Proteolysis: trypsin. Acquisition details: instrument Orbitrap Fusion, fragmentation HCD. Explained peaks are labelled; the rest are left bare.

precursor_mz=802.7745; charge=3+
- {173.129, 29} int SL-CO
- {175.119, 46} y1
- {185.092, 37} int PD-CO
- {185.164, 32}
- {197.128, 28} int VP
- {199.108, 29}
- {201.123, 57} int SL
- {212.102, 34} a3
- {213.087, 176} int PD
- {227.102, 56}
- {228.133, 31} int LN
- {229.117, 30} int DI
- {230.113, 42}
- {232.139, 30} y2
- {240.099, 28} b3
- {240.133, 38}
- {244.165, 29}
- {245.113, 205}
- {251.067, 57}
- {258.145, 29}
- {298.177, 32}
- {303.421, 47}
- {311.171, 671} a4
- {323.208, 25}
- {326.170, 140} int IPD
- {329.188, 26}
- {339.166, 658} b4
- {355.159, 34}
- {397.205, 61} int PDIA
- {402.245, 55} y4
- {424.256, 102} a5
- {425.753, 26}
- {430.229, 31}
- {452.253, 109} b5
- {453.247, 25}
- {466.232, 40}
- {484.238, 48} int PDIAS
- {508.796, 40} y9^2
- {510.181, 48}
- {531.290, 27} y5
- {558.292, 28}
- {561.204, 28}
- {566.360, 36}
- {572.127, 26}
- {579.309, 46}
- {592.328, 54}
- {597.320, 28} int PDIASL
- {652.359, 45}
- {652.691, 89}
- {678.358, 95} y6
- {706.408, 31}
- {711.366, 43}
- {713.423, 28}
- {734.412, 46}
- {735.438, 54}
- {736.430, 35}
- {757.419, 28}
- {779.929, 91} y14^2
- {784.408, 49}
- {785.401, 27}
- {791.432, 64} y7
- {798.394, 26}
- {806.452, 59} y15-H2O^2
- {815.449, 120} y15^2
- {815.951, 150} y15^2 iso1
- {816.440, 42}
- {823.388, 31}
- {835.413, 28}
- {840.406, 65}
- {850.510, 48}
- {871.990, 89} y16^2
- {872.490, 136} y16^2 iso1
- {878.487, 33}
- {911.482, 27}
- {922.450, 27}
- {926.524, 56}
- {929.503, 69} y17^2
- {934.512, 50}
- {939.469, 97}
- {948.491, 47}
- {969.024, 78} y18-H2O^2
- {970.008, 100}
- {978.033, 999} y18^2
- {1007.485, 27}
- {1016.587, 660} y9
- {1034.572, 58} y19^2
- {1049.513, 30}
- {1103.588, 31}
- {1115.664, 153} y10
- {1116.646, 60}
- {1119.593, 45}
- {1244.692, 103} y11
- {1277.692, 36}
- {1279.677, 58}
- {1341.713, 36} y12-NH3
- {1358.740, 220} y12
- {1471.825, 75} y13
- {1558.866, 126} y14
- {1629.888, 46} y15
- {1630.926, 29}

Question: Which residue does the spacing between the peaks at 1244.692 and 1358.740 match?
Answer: The step is 114.048; asparagine (N) has residue mass 114.043 and matches it.

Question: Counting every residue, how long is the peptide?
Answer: Residues: 23.

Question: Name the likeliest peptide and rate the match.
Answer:
- [Gln->pyro-Glu]-QGAVIPDIASLNEVPKIFEGLGR, confident

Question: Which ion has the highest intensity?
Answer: m/z 978.033 is y18^2: the last 18 residues (PDIASLNEVPKIFEGLGR), charge 2+.

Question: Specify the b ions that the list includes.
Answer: b3, b4 and b5.